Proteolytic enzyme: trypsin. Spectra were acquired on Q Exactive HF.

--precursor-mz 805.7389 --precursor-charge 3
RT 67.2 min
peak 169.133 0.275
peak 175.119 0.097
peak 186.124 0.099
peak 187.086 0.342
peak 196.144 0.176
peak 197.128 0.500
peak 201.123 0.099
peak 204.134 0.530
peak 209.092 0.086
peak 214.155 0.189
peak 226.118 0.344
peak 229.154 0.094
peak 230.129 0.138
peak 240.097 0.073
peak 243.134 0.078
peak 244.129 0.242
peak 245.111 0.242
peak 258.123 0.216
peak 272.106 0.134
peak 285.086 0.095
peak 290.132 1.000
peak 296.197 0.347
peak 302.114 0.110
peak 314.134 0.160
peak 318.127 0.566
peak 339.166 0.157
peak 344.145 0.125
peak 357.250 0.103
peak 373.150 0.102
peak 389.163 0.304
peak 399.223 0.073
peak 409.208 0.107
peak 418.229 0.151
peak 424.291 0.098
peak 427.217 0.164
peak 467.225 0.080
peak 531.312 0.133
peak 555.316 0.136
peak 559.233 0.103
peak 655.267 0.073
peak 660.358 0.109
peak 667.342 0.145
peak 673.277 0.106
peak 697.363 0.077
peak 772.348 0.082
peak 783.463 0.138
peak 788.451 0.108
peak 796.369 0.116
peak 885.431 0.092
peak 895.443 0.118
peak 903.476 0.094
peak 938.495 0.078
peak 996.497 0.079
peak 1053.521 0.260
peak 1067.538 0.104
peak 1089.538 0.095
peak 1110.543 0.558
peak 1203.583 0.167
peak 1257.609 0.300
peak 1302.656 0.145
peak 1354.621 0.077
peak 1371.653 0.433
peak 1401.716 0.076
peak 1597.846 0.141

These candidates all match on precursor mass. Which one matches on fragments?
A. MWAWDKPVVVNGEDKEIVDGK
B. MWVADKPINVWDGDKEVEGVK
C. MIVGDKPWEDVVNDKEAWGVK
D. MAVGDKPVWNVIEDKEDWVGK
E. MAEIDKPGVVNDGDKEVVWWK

Option: A; peptide: MWAWDKPVVVNGEDKEIVDGK.

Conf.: secure, 99%
Assigned peaks: y2 204.134, y4 418.229, y5 531.312, y6 660.358, y7 788.451, y8 903.476, y10 1089.538, y11 1203.583, y12 1302.656, y13 1401.716, y15 1597.846, b2 318.127, b3 389.163, y2-H2O 186.124, a2 290.132, internal PVV 296.197, internal AWD 373.150, internal KPVV 424.291, internal WAWD 559.233